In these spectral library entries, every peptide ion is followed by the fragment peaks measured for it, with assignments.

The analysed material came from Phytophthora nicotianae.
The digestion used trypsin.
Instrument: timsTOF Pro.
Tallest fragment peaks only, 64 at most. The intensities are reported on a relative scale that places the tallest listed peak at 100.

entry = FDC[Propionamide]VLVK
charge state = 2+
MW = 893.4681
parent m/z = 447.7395
peak_mz | norm. int. | ion
235.109 | 3 | a2
262.091 | 2 | 
274.125 | 2 | 
284.123 | 2 | 
332.125 | 3 | 
359.265 | 6 | y3
387.198 | 3 | 
389.151 | 9 | int DC[Propionamide]V
431.189 | 7 | 
437.149 | 5 | b3
439.149 | 1 | 
453.176 | 2 | 
458.335 | 5 | y4
474.239 | 1 | 
486.277 | 1 | int C[Propionamide]VLV
490.209 | 1 | 
502.235 | 8 | int DC[Propionamide]VL
512.347 | 2 | 
527.284 | 1 | 
536.219 | 2 | b4
538.253 | 1 | 
574.326 | 1 | 
601.310 | 5 | 
604.282 | 1 | 
621.306 | 2 | a5
632.382 | 42 | y5
642.366 | 1 | 
649.301 | 2 | b5
651.299 | 2 | 
664.367 | 2 | 
679.359 | 2 | 
710.330 | 1 | 
729.395 | 3 | y6-H2O
730.382 | 4 | y6-NH3
747.407 | 100 | y6
749.411 | 1 | 
795.386 | 1 | 
894.476 | 3 | prec
896.484 | 2 | 
1121.602 | 1 | 
Conf.: highly likely, 90%

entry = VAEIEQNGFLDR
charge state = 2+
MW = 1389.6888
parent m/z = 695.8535
peak_mz | norm. int. | ion
226.100 | 2 | 
300.156 | 11 | b3
354.158 | 5 | 
385.249 | 4 | 
403.229 | 7 | y3
411.184 | 2 | 
413.239 | 6 | b4
429.198 | 2 | 
472.714 | 2 | 
502.250 | 2 | 
518.340 | 2 | 
531.239 | 3 | 
542.287 | 9 | b5
550.297 | 3 | y4
559.306 | 6 | 
566.769 | 3 | 
572.305 | 3 | 
579.288 | 4 | 
580.304 | 3 | 
596.796 | 2 | 
607.321 | 22 | y5
638.808 | 3 | 
643.290 | 3 | 
653.307 | 3 | b6-NH3
661.278 | 2 | 
670.346 | 4 | b6
686.847 | 4 | prec-H2O^2
687.340 | 23 | prec-NH3^2
698.070 | 2 | 
704.336 | 6 | y6-NH3
721.362 | 31 | y6
743.873 | 2 | 
746.444 | 2 | 
784.378 | 3 | b7
787.923 | 2 | 
790.382 | 2 | 
809.368 | 3 | 
819.362 | 3 | 
832.402 | 5 | y7-NH3
849.426 | 49 | y7
871.410 | 3 | 
898.430 | 2 | 
902.512 | 3 | 
960.459 | 2 | y8-H2O
961.438 | 10 | y8-NH3
971.454 | 3 | b9-NH3
974.570 | 2 | 
978.470 | 71 | y8
988.481 | 5 | b9
1048.525 | 2 | 
1057.514 | 2 | 
1074.522 | 2 | y9-NH3
1091.561 | 38 | y9
1172.661 | 3 | 
1203.589 | 4 | 
1220.595 | 44 | y10
1260.586 | 4 | 
1273.623 | 5 | y11-H2O
1291.628 | 16 | y11
1293.645 | 3 | 
1346.706 | 6 | 
1374.668 | 11 | 
1390.704 | 100 | prec
1392.728 | 22 | 
Conf.: almost certain, 99%

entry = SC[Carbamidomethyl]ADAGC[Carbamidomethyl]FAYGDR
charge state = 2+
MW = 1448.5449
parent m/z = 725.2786
peak_mz | norm. int. | ion
228.100 | 2 | 
248.070 | 6 | b2
319.111 | 3 | b3
345.106 | 1 | 
347.167 | 7 | y3
348.116 | 1 | 
414.159 | 1 | 
416.123 | 2 | b4-H2O
418.133 | 2 | 
434.135 | 10 | b4
436.133 | 2 | 
470.199 | 1 | 
475.164 | 2 | 
477.176 | 4 | a5
487.165 | 5 | b5-H2O
491.165 | 1 | 
493.198 | 1 | y4-NH3
505.174 | 10 | b5
507.196 | 1 | 
509.217 | 3 | 
510.232 | 13 | y4
562.193 | 4 | b6
579.222 | 3 | 
581.268 | 19 | y5
613.213 | 2 | 
652.245 | 1 | 
694.277 | 3 | 
704.217 | 2 | b7-H2O
722.225 | 3 | b7
728.338 | 21 | y6
735.258 | 1 | 
778.283 | 1 | 
780.304 | 1 | 
805.311 | 1 | 
851.295 | 2 | 
869.294 | 6 | b8
888.366 | 16 | y7
922.316 | 3 | b9-H2O
940.326 | 7 | b9
945.389 | 62 | y8
946.493 | 1 | 
1016.430 | 32 | y9
1018.435 | 2 | 
1103.392 | 5 | b10
1131.455 | 32 | y10
1160.427 | 2 | b11
1184.475 | 1 | y11-H2O
1202.491 | 49 | y11
1208.534 | 1 | 
1362.532 | 10 | y12
1431.534 | 15 | 
1449.551 | 100 | prec
Conf.: almost certain, 99%

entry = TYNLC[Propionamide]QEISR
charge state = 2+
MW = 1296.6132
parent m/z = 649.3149
peak_mz | norm. int. | ion
237.133 | 11 | 
262.151 | 5 | y2
265.126 | 8 | 
366.147 | 4 | 
379.161 | 16 | b3
411.196 | 4 | 
460.250 | 3 | 
464.242 | 5 | 
482.217 | 11 | 
492.247 | 10 | b4
493.761 | 3 | 
504.282 | 6 | y4
529.757 | 5 | 
545.250 | 6 | 
548.292 | 4 | 
553.241 | 4 | 
576.217 | 3 | 
590.312 | 6 | 
605.307 | 5 | 
627.834 | 4 | 
631.792 | 4 | 
632.341 | 28 | y5
640.302 | 3 | prec-H2O^2
640.803 | 7 | prec-NH3^2
652.232 | 4 | 
666.293 | 4 | b5
719.387 | 5 | 
750.383 | 3 | 
782.463 | 10 | 
795.347 | 4 | 
800.455 | 91 | 
806.388 | 97 | y6
806.475 | 3 | 
811.445 | 3 | 
848.576 | 3 | 
851.450 | 4 | 
864.401 | 11 | 
890.394 | 4 | 
899.526 | 11 | 
905.430 | 4 | 
908.350 | 4 | 
912.413 | 3 | 
919.477 | 49 | y7
929.442 | 4 | 
930.461 | 13 | 
943.312 | 3 | 
963.518 | 4 | 
986.557 | 25 | 
990.529 | 5 | 
1016.487 | 6 | y8-NH3
1033.515 | 100 | y8
1038.558 | 4 | 
1045.485 | 4 | 
1057.600 | 3 | 
1082.502 | 4 | 
1111.628 | 4 | 
1114.620 | 17 | 
1170.531 | 4 | 
1196.576 | 16 | y9
1207.552 | 10 | 
1227.584 | 8 | 
1230.620 | 9 | 
1281.619 | 45 | 
1296.622 | 52 | 
Conf.: highly likely, 90%